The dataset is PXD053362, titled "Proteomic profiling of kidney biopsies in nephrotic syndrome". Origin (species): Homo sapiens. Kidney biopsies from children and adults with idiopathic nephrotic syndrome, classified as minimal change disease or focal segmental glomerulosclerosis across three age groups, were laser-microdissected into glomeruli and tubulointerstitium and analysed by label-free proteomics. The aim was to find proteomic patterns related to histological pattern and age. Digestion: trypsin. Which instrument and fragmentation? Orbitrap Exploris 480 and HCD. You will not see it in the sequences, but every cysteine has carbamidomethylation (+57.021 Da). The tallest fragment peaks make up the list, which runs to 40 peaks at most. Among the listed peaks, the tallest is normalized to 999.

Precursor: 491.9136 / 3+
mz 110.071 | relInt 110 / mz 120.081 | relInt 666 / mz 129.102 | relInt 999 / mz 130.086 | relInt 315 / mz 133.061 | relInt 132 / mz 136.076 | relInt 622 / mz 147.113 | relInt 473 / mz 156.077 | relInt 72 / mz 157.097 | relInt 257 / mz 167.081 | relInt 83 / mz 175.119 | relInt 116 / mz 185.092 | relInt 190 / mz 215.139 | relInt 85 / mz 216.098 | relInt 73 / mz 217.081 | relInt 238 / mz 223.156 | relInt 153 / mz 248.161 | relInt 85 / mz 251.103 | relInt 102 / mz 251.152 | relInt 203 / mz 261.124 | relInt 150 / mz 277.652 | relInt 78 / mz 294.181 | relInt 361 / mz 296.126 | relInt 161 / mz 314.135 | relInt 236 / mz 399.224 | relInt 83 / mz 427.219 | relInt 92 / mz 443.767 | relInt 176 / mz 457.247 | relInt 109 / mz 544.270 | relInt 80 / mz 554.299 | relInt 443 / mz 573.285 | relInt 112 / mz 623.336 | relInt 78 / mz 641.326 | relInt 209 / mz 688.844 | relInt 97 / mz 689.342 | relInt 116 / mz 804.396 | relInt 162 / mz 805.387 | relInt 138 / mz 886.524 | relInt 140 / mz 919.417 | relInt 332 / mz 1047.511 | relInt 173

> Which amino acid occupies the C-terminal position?
That is lysine (K).

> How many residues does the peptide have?
12 residues.

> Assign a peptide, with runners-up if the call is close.
PSEIKDYSPYFK, secure

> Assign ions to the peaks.
129.10: y1-H2O | 120.08: F immonium | 136.08: Y immonium | 147.11: y1 | 554.30: y4 | 294.18: y2 | 919.42: y7 | 130.09: y1-NH3 | 157.10: a2 | 217.08: int. SE | 314.14: b3 | 641.33: y5 | 185.09: b2 | 1047.51: y8 | 804.40: y6 | 296.13: b3-H2O | 261.12: int. PY | 689.34: y11++ M+1 | 457.25: y3 | 251.10: int. YS | 688.84: y11++ | 427.22: b4 | 167.08: b2-H2O | 399.22: a4 | 277.65: y4++

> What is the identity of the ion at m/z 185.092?
Identity of m/z 185.092: b2 - the first 2 residues (PS), charge 1+.

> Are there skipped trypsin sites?
The chain stayed uncut after K5, which makes 1.

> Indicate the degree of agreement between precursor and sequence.
Expected m/z 491.9135; deviation +0.2 ppm.

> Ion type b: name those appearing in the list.
b2, b3 and b4.